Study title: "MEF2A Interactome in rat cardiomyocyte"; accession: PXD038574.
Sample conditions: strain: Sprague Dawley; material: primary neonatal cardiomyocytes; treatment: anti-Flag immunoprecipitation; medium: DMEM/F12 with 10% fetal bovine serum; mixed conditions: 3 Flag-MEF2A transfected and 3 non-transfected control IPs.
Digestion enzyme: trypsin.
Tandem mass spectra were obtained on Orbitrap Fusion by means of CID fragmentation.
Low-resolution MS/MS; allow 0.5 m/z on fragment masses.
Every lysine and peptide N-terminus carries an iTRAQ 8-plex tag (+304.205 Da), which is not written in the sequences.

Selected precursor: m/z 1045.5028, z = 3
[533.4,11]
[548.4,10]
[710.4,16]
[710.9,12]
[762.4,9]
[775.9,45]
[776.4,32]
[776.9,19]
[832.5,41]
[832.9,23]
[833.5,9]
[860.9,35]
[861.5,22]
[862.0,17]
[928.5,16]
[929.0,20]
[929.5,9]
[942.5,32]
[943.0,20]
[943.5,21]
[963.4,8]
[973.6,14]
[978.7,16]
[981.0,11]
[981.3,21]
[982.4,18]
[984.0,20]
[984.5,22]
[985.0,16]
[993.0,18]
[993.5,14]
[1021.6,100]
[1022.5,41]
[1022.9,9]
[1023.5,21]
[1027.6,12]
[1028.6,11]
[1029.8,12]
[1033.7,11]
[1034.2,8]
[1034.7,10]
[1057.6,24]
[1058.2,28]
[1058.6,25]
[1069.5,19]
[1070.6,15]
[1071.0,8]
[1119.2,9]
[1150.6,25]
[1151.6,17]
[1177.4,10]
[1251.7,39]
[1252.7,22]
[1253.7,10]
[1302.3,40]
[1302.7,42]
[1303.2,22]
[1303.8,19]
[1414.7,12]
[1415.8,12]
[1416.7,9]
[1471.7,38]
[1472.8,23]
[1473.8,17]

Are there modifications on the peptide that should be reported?
No modification to report.

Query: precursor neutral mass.
The expression (m/z − 1.00728) × 3 evaluates to 3133.487 Da.

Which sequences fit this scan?
LDWSHNFTNMLGYTEPQFTELMR (0.99)

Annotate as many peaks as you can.
* 1021.6 = y8
* 775.9 = b10++
* 832.5 = b11++
* 1022.5 = y8 isotope
* 1251.7 = y10
* 1471.7 = y12
* 860.9 = b12++
* 942.5 = b13++
* 1150.6 = y9
* 1057.6 = b6 or b15++
* 1472.8 = y12 isotope
* 1252.7 = y10 isotope
* 984.0 = b14-H2O++
* 993.0 = b14++
* 1151.6 = y9 isotope
* 710.4 = b9++
* 1414.7 = y11
* 533.4 = b2
* 548.4 = y4

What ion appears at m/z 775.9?
The identity of the m/z 775.9 peak is b10++: the first 10 residues (LDWSHNFTNM), charge 2+.

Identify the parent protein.
Citrate synthase (rCG_42519, A6KSC0), residues 234 to 256 (shared; other genes: 1).